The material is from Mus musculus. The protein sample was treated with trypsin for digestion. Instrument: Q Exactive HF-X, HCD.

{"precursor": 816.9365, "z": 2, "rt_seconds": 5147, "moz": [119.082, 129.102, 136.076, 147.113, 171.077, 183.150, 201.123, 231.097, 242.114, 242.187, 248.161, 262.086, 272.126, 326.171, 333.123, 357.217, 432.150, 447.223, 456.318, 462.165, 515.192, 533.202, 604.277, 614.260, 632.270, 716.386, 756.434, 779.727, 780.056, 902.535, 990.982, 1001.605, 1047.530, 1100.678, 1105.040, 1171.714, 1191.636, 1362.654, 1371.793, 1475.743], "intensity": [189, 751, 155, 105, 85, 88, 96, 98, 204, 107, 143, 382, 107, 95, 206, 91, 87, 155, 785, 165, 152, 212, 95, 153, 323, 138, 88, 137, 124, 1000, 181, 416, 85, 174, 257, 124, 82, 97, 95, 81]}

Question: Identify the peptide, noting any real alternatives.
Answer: TC(+57.02)AEAVVPSYVPIVK
Estimated probability: 99%
Other contenders: none close

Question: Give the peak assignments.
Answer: 129.102 y1-H2O | 136.076 imm(Y) | 147.113 y1 | 262.086 b2 | 272.126 internal AEA | 333.123 b3 | 447.223 internal VPSY | 456.318 y4 | 462.165 b4 | 515.192 b5-H2O | 533.202 b5 | 604.277 a6 | 614.260 b6-H2O | 632.270 b6 | 902.535 y8 | 1001.605 y9 | 1100.678 y10 | 1171.714 y11 | 1371.793 y13

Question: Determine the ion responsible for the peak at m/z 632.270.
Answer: The identity of the m/z 632.270 peak is b6: the first 6 residues (TCAEAV), charge 1+.

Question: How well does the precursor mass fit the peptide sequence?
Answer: The m/z should be 816.9369 in theory, so the error is -0.5 ppm.

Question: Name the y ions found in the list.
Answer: y1, y4, y8, y9, y10, y11 and y13.

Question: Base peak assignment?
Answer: m/z 902.535 is y8: the last 8 residues (PSYVPIVK), charge 1+.